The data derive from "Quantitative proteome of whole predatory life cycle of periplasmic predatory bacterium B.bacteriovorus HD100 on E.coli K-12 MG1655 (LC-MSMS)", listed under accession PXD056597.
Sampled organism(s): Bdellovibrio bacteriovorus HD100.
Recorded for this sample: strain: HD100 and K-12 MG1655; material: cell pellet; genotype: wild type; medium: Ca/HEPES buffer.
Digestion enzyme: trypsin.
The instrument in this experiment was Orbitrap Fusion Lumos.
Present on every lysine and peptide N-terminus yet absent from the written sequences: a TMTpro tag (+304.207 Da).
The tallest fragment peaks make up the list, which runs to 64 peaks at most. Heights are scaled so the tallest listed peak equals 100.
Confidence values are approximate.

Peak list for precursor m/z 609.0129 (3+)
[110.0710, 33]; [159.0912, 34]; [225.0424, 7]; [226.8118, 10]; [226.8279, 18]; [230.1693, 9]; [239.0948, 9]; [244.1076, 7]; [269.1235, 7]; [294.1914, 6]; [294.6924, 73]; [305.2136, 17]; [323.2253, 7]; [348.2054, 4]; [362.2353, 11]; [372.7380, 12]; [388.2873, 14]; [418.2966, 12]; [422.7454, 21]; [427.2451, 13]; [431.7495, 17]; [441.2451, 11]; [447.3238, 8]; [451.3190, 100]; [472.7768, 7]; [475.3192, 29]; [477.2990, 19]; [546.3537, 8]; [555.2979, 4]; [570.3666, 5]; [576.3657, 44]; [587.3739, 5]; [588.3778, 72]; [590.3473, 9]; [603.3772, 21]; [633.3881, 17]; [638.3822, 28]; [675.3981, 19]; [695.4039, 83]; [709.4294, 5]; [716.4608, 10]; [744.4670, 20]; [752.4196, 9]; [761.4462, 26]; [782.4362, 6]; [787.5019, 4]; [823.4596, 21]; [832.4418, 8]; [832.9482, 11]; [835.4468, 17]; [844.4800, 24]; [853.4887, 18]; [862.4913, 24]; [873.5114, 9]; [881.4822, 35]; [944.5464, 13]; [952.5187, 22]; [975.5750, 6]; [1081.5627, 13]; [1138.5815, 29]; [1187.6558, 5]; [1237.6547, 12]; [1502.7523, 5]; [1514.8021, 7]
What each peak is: y1 451.32 | y2 588.38 | y2 2+ 294.69 | y4 744.47 | y4 2+ 372.74 | y5 873.51 | y6 944.55 | y6 2+ 472.78 | y8 1187.66 | b1 362.24 | b2 475.32 | b3 638.38 | b4 695.40 | b5 881.48 | b6 952.52 | b7 1081.56 | b8 1138.58 | b9 1237.65 | y2-H2O 570.37 | a2 447.32 | a5 853.49 | internal GW 244.11 | imm. H 110.07 | imm. W 159.09 | tag ion 305.21
Proposed peptide: GLYGWAEGVHK (99%)
Modified residues: only the fixed ones
Precursor error: -0.6 ppm
Intensity explained: 58%
Bond coverage: 10 of 10
Protein: FHA domain-containing protein (Bd0474, Q6MQJ2)
Location: 513-523
Species: Bdellovibrio bacteriovorus
Observed mass: 1824.017 Da
Order not fixed by the main ion series: none